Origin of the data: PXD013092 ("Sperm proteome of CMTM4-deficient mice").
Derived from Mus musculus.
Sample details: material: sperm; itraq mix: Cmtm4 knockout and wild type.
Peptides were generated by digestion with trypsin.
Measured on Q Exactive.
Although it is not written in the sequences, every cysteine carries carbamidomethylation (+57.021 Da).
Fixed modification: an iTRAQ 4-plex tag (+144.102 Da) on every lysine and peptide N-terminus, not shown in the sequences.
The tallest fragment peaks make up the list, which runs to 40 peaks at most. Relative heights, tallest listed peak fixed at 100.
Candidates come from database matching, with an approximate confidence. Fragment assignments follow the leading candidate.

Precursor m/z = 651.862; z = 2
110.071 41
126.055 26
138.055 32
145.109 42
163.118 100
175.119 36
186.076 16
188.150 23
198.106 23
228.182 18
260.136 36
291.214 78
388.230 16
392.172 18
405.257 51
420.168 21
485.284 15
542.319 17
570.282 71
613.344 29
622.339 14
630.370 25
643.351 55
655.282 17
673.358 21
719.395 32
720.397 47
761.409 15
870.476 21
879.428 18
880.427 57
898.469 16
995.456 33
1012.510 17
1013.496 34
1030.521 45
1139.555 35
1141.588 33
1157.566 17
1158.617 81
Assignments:
291.214: y1 +K
405.257: y2 +N
542.319: y3 +H
673.358: y4 +M
630.370: b4
761.409: b5 +M
898.469: b6 +H
1012.510: b7 +N
388.230: y2-NH3
613.344: b4-NH3
870.476: a6
643.351: prec-NH3^2
110.071: H immonium
145.109: whole tag
Potential peptides:
- RTVEMHNK [99%]
Formula: C49[13C]6H95N17[15N]2O15S | Monoisotopic mass: 1301.7118 Da | Bonds covered: 4 of 7 | From protein: Hexokinase-1 (Hk1, P17710) | Protein's organism: Mus musculus | Observed mass: 1301.709 Da